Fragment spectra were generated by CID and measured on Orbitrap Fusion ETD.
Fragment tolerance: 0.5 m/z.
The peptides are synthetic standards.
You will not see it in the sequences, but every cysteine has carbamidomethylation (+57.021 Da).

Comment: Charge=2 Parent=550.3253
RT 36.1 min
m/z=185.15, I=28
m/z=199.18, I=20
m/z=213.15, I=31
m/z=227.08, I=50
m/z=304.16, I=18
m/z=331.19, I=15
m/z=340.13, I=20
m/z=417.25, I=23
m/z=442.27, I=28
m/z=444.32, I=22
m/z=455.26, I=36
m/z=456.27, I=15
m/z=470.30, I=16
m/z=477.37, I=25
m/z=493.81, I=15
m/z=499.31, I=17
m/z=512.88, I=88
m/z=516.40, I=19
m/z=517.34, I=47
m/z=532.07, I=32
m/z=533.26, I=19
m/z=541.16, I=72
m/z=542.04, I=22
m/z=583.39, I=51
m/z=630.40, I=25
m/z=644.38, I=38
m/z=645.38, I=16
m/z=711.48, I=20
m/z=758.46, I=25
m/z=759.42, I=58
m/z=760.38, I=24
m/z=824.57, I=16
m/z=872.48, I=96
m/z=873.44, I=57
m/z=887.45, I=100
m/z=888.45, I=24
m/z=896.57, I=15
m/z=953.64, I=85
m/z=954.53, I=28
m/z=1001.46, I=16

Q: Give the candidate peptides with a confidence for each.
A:
  LVEQLKLEAG 0.99

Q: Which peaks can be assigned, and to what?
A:
m/z 185.15: a2
m/z 213.15: b2
m/z 442.27: a4
m/z 444.32: y8 2+
m/z 470.30: b4
m/z 477.37: b8 2+
m/z 493.81: y9 2+
m/z 499.31: y5-H2O
m/z 512.88: b9 2+
m/z 517.34: y5
m/z 541.16: prec-H2O 2+
m/z 583.39: b5
m/z 630.40: y6
m/z 711.48: b6
m/z 758.46: y7
m/z 824.57: b7
m/z 887.45: y8
m/z 888.45: y8 13C
m/z 953.64: b8
m/z 954.53: b8 13C

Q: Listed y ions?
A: y5, y6, y7, y8 and y9.

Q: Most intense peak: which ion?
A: m/z 887.45: y8, the last 8 residues (EQLKLEAG), charge 1+.

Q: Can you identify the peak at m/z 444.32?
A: Identity of m/z 444.32: y8 2+ - the last 8 residues (EQLKLEAG), charge 2+.

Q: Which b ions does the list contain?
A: b2, b4, b5, b6, b7, b8 and b9.